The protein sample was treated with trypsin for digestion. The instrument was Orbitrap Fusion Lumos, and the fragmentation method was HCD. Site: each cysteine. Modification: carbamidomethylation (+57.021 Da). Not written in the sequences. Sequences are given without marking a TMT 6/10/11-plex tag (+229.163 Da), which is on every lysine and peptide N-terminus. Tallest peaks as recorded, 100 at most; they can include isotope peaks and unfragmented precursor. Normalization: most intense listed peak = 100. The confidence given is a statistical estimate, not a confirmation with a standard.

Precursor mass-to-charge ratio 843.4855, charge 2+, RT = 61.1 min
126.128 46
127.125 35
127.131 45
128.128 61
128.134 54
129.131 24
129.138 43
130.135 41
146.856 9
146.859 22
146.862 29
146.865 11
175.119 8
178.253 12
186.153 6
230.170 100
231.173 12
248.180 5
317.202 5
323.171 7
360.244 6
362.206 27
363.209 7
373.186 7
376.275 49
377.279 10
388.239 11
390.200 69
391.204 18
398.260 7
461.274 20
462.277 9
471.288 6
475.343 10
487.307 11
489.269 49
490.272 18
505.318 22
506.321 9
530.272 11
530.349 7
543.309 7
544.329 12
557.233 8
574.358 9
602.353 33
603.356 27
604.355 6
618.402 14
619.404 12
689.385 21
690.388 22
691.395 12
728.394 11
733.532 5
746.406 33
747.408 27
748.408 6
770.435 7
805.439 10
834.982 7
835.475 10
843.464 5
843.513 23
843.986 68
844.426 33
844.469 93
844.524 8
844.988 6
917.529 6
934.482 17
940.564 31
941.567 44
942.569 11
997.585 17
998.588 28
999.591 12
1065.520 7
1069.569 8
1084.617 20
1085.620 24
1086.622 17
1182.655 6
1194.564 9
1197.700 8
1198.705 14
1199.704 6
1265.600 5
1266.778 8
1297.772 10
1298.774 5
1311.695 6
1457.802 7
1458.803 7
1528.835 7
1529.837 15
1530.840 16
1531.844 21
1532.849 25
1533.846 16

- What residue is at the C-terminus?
  K (lysine).

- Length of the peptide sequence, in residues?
  Residue count: 11.

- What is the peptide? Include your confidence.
  CVLSGPPQLEK
Probability correct: 99%

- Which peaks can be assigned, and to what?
  y(1) 376.275
y(2) 505.318
y(3) 618.402
y(6) 940.564
y(7) 997.585
y(8) 1084.617
y(9) 1197.700
b(1) 390.200
b(2) 489.269
b(3) 602.353
b(4) 689.385
b(5) 746.406
y(2)-H2O 487.307
b(5)-H2O 728.394
a(1) 362.206
a(2) 461.274
a(3) 574.358
int PPQ 323.171
cleaved tag 230.170
reporter ion 126.128
reporter ion 127.125
reporter ion 127.131
reporter ion 128.128
reporter ion 128.134
reporter ion 129.131
reporter ion 129.138
reporter ion 130.135
cleaved tag iso1 231.173
a(1) iso1 363.209
y(1) iso1 377.279
b(1) iso1 391.204
a(2) iso1 462.277
b(2) iso1 490.272
y(2) iso1 506.321
b(3) iso1 603.356
b(3) iso2 604.355
b(5) iso1 747.408
b(5) iso2 748.408
y(8) iso1 1085.620
y(8) iso2 1086.622
Probably mixed in: SAVGFNEMEAPTTAYKK (3+, m/z 844.46): b(2) 388.239, b(4) 544.329, b(5) 691.395, y(2) 733.532, b(6) 805.439, b(7) 934.482, b(8) 1065.520, b(9) 1194.564, b(10) 1265.600, y(7) 1266.778